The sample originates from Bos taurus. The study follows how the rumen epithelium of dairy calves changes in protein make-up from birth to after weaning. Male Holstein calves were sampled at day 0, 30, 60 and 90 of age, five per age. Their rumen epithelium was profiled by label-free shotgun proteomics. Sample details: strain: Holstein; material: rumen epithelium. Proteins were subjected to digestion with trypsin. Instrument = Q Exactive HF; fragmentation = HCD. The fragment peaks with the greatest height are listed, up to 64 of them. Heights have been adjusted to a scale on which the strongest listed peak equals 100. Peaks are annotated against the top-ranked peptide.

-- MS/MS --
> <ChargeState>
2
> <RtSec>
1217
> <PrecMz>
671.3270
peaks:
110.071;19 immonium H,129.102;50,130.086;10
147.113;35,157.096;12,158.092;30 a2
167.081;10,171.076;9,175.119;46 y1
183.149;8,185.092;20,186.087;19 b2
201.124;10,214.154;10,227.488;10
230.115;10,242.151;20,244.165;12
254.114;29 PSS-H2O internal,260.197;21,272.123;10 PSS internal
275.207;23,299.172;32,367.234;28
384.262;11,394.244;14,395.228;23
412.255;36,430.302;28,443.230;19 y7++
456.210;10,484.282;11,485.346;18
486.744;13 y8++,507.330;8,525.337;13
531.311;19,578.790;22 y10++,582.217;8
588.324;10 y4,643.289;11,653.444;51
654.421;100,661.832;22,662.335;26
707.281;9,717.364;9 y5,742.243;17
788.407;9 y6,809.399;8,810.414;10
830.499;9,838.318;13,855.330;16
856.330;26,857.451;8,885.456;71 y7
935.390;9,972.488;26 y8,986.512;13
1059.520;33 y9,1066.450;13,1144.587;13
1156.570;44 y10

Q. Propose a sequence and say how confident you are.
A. NAPSSPAEYIHR, 99%